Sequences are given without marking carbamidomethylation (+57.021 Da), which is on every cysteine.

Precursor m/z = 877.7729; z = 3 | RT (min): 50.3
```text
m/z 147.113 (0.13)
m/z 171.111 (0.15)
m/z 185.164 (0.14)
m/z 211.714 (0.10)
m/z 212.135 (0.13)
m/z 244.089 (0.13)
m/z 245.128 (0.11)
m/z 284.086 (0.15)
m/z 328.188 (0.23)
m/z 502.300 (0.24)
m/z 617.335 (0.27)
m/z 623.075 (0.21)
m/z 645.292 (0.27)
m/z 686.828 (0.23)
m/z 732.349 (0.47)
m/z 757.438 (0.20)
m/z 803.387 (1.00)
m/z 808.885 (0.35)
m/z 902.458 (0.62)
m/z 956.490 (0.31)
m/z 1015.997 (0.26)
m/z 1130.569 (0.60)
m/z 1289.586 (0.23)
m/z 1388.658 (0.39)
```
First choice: GNEGFGSNRLDAAVLDLVADDGQGIK
Assignment confidence: 0.90
Other candidates: none in contention
PTMs: none | Chemical formula: C111H179N33O41 | Calculated monoisotopic mass: 2630.2936 Da | Mass error: +1.2 ppm | Intensity explained: 70% | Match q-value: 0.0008 | Neutral mass: 2630.297 Da | Residues whose order the peaks leave open: G1-A13, G22-I25
Marked peaks: y1 at 147.113 | y5 at 502.300 | y7 at 732.349 | y8 at 803.387 | y9 at 902.458 | y11 at 1130.569 | b13 at 1289.586 | b13++ at 645.292 | b14 at 1388.658 | b16++ at 808.885 | b3-NH3 at 284.086 | internal AV at 171.111 | internal VLD at 328.188

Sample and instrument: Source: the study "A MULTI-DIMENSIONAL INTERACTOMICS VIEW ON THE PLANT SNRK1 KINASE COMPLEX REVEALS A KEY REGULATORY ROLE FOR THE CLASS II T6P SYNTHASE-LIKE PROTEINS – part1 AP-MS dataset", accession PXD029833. The sample is from Arabidopsis thaliana. The protease used was trypsin.